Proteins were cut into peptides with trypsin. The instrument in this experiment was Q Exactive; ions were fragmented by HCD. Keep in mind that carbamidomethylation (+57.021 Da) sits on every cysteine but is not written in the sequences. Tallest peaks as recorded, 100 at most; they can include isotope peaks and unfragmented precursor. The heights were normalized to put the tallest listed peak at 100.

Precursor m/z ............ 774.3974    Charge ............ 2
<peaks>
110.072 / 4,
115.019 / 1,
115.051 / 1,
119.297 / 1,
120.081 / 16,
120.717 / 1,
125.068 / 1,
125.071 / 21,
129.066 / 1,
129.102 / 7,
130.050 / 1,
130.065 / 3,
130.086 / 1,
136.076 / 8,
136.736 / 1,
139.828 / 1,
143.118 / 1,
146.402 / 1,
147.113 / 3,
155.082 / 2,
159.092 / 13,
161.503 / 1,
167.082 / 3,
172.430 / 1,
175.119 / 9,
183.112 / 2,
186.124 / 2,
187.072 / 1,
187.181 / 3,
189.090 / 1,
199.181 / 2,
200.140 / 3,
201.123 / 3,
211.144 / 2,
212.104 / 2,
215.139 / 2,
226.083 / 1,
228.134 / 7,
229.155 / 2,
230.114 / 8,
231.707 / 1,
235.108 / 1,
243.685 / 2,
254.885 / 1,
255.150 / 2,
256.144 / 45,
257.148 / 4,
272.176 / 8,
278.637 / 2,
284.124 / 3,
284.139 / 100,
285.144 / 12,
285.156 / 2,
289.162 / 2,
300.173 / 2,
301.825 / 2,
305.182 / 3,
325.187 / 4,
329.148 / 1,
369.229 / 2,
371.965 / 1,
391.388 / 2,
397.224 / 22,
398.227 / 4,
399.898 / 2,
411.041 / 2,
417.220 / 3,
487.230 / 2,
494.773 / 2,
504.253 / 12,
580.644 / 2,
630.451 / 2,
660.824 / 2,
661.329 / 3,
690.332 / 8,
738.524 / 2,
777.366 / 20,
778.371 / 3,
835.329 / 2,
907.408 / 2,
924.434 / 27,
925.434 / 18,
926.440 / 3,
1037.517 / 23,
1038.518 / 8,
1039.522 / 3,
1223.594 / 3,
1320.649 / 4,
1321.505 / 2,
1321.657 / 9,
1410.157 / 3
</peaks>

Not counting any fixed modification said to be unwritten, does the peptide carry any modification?
Yes. To report: carbamylation on the N-terminus.

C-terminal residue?
Arginine, i.e. R.

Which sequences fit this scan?
[Carbamyl]-AIPWIFSWSQNR, probable, 90%

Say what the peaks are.
115.051	b1
120.081	immonium F
159.092	immonium W
175.119	y1
200.140	a2
228.134	b2
289.162	y2
325.187	b3
397.224	internal IPW
398.227	internal IPW isotope
417.220	y3
487.230	y4-NH3
504.253	y4
660.824	y10 2+
661.329	y10 2+ isotope
690.332	y5
777.366	y6
778.371	y6 isotope
907.408	y7-NH3
924.434	y7
925.434	y7 isotope
926.440	y7 2nd isotope
1037.517	y8
1038.518	y8 isotope
1039.522	y8 2nd isotope
1223.594	y9
1320.649	y10